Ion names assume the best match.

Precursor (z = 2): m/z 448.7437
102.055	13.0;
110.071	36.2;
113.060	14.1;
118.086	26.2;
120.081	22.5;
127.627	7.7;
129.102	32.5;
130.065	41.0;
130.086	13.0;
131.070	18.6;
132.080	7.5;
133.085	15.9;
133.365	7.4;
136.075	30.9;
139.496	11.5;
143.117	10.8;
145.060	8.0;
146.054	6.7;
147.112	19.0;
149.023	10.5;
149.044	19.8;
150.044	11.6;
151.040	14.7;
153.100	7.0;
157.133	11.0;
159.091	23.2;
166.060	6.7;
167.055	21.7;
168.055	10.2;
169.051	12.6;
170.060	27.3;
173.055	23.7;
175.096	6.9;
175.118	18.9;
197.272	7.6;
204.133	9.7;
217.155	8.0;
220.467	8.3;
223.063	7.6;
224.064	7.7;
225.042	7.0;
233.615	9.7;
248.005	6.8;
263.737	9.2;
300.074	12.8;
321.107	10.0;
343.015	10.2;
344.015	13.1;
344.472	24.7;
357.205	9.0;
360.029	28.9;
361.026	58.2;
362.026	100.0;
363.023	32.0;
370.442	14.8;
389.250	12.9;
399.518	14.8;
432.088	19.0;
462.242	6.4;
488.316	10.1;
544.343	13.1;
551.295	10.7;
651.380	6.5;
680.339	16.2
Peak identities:
118.09: y1
217.16: y2
551.30: b6
680.34: b7
462.24: b5-H2O
102.06: imm. E
110.07: imm. H
Matches:
- AHGTIAEVV | 0.40

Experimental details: Digest: trypsin. Mass spectrometer: Q Exactive.